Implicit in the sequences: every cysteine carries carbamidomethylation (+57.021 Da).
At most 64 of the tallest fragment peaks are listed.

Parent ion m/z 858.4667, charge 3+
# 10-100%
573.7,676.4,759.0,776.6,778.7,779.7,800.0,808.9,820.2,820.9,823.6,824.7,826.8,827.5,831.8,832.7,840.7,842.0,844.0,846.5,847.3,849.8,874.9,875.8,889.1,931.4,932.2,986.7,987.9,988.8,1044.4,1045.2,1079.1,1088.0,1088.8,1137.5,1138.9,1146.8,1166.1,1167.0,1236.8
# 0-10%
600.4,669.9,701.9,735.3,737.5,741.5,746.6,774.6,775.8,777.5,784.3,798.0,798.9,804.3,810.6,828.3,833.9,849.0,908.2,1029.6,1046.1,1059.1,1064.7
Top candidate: DKGVSLLLPTDVVVADKFAADANSK (confidence 90%)
Modifications: none
Molecular formula: C114H189N29O38
Calculated mass: 2572.3748 Da
Precursor mass error: +1.3 ppm
Share of listed intensity explained: 42%
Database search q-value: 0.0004
Matched peaks: 600.4 [b6], 669.9 [b13++], 676.4 [y7], 823.6 [y8], 824.7 [y8 isotope], 826.8 [b8], 874.9 [y17++], 931.4 [y18++], 987.9 [y19++], 1044.4 [y20++], 1088.0 [y21++], 1137.5 [y22++ or y11], 1166.1 [y23++], 1236.8 [y12]

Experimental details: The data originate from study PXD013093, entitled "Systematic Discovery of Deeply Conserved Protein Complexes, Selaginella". Origin (species): Selaginella moellendorffii. Conditions of this sample: run type: fraction series; material: green tissue; extract: native protein extract, size exclusion chromatography; fraction: SEC fraction 33. Digestion was done with trypsin. The instrument was Orbitrap Fusion Lumos. Fragment tolerance: 0.5 m/z.